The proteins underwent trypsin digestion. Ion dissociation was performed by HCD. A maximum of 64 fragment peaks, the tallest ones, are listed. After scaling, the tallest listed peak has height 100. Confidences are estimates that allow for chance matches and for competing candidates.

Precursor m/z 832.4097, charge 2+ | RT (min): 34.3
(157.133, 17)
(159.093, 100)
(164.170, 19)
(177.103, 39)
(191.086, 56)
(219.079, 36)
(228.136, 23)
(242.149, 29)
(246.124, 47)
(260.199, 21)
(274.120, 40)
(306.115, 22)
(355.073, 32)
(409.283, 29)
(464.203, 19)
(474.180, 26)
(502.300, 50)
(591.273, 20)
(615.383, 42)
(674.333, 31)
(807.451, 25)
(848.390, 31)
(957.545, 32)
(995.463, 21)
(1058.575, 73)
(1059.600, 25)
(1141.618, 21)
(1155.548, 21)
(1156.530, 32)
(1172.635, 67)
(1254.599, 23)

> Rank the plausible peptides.
SMSWNTDNLINQIK
Estimated confidence: 99%

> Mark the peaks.
mz,ion
159.093,imm(W)
191.086,a2
219.079,b2
228.136,NL internal
242.149,QI internal
246.124,SW-CO internal
260.199,y2
274.120,SW internal
306.115,b3
474.180,b4-H2O
502.300,y4
615.383,y5
957.545,y8
1058.575,y9
1172.635,y10

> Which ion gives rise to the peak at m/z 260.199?
The peak at m/z 260.199 is assigned to y2, which represents the last 2 residues (IK), charge 1+.

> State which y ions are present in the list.
y2, y4, y5, y8, y9 and y10.